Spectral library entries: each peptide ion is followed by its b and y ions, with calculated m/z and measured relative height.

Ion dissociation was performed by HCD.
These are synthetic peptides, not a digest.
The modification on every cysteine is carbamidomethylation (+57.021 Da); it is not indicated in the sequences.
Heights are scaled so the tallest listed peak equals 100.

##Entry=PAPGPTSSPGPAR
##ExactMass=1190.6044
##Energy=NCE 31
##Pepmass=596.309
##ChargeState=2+
169.097:10 <b2>
175.119:2 <y1>
266.150:1 <b3>
323.171:2 <b4>
435.227:16 <y9²⁺>
463.738:4 <y10²⁺>
497.283:7 <y5>
512.265:100 <y11²⁺>
547.783:9 <y12²⁺>
584.315:5 <y6>
671.347:5 <y7>
772.395:3 <y8>
869.448:6 <y9>
926.469:9 <y10>
1023.522:10 <y11>
1094.559:1 <y12>
$$$$

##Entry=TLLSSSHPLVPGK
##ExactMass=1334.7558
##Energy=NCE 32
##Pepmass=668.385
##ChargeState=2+
147.113:8 <y1>
204.134:13 <y2>
215.139:40 <b2>
301.187:100 <y3>
328.223:5 <b3>
374.229:1 <y7²⁺>
400.255:6 <y4>
415.255:2 <b4>
461.261:2 <y9²⁺>
468.761:1 <b9²⁺>
504.777:7 <y10²⁺>
513.340:1 <y5>
561.319:15 <y11²⁺>
589.319:1 <b6>
610.392:17 <y6>
617.861:2 <y12²⁺>
726.378:10 <b7>
747.451:3 <y7>
823.431:2 <b8>
834.483:3 <y8>
921.515:7 <y9>
936.515:13 <b9>
1008.547:24 <y10>
1035.583:35 <b10>
1121.631:17 <y11>
1189.658:1 <b12>
$$$$

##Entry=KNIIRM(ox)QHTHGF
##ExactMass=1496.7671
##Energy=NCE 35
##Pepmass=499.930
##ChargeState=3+
166.086:42 <y1>
223.108:58 <y2>
243.145:7 <b2>
299.640:2 <y5²⁺>
313.211:3 <b5²⁺>
356.229:5 <b3>
360.167:65 <y3>
386.729:1 <b6²⁺>
450.758:2 <b7²⁺>
461.214:24 <y4>
469.313:3 <b4>
515.238:6 <y8²⁺>
519.287:20 <b8²⁺>
569.811:13 <b9²⁺>
571.780:25 <y9²⁺>
598.273:7 <y5>
628.322:42 <y10²⁺>
638.341:13 <b10²⁺>
666.851:5 <b11²⁺>
685.343:100 <y11²⁺>
726.332:2 <y6>
900.508:1 <b7>
1142.552:1 <y9>
$$$$

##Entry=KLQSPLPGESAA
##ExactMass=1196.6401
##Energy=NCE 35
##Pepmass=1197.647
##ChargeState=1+
161.092:1 <y2>
242.186:3 <b2>
248.124:1 <y3>
370.245:8 <b3>
377.167:1 <y4>
434.188:1 <y5>
457.277:14 <b4>
531.241:100 <y6>
554.330:7 <b5>
644.325:5 <y7>
667.414:49 <b6>
741.378:21 <y8>
764.466:2 <b7>
821.488:3 <b8>
828.410:8 <y9>
950.531:8 <b9>
956.468:1 <y10>
1037.563:3 <b10>
1069.552:1 <y11>
1108.600:4 <b11>
$$$$

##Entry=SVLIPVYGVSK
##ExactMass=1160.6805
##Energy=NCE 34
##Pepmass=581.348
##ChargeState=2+
147.113:1 <y1>
187.108:63 <b2>
234.145:6 <y2>
300.192:66 <b3>
333.213:3 <y3>
375.213:19 <y7²⁺>
390.235:12 <y4>
413.276:3 <b4>
431.755:1 <y8²⁺>
553.298:24 <y5>
652.366:5 <y6>
749.419:100 <y7>
829.482:1 <b8>
862.503:12 <y8>
975.587:11 <y9>
$$$$

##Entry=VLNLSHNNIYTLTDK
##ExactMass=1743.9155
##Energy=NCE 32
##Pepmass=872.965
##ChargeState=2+
147.113:45 <y1>
213.160:54 <b2>
262.140:63 <y2>
327.203:100 <b3>
363.187:91 <y3>
440.287:9 <b4>
446.735:8 <b8²⁺>
476.271:37 <y4>
503.277:8 <b9²⁺>
527.319:5 <b5>
577.319:48 <y5>
584.809:2 <b10²⁺>
609.809:28 <y10²⁺>
635.333:7 <b11²⁺>
653.325:14 <y11²⁺>
664.378:12 <b6>
709.867:13 <y12²⁺>
740.383:43 <y6>
742.399:2 <b13²⁺>
766.889:32 <y13²⁺>
778.421:13 <b7>
823.431:14 <y14²⁺>
853.467:9 <y7>
892.464:34 <b8>
967.509:19 <y8>
1005.548:41 <b9>
1081.552:37 <y9>
1168.611:18 <b10>
1218.611:35 <y10>
1269.659:8 <b11>
1305.643:42 <y11>
1382.743:4 <b12>
1418.727:8 <y12>
1483.790:3 <b13>
1532.770:7 <y13>
1598.817:4 <b14>
$$$$